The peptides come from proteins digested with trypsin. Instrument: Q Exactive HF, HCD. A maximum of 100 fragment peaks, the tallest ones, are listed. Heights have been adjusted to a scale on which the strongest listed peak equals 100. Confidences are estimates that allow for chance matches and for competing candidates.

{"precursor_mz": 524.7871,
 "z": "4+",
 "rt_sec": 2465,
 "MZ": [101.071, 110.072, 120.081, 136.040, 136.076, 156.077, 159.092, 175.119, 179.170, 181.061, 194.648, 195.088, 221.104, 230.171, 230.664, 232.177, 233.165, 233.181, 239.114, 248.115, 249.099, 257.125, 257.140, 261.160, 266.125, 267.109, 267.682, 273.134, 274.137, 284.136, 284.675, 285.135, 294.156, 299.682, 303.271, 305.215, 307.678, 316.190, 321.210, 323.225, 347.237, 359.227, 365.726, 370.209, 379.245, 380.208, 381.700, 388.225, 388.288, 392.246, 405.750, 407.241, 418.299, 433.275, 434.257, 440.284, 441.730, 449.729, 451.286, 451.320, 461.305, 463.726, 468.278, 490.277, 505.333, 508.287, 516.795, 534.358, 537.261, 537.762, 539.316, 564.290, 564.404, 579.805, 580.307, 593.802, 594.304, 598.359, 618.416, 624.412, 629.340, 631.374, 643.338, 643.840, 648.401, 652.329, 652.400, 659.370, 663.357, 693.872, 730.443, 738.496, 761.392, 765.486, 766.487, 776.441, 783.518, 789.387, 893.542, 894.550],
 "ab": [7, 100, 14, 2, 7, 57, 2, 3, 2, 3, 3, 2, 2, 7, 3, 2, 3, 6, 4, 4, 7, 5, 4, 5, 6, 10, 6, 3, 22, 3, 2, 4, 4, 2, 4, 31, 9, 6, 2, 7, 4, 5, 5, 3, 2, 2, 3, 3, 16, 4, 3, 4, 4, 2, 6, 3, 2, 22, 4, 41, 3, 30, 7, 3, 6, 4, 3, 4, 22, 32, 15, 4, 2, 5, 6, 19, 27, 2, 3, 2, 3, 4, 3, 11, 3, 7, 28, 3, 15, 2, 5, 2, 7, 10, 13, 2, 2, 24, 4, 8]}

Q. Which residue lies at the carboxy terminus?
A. K (lysine).

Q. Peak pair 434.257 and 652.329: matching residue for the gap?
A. The step is 218.072; tryptophan (W) with dioxidation has residue mass 218.069 and matches it.

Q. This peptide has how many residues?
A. It contains 11 residues.

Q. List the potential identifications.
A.
1) (+304.21)-EW(+31.99)HHFLVVNM(+15.99)K(+304.21) - 0.90

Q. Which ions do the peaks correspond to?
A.
| m/z | ion |
|---|---|
| 110.072 | imm(H) |
| 120.081 | imm(F) |
| 159.092 | imm(W) |
| 267.682 | y2-CH4SO++ |
| 299.682 | y2++ |
| 305.215 | tag ion |
| 434.257 | b1+ |
| 451.320 | y1+ |
| 463.726 | b4++ |
| 534.358 | y2-CH4SO+ |
| 537.261 | b5++ |
| 593.802 | b6++ |
| 594.304 | b6++ isotope |
| 598.359 | y2+ |
| 643.338 | b7++ |
| 648.401 | y3-CH4SO+ |
| 652.329 | b2+ |
| 761.392 | a3+ |
| 789.387 | b3+ |

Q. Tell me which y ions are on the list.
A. y1 and y2.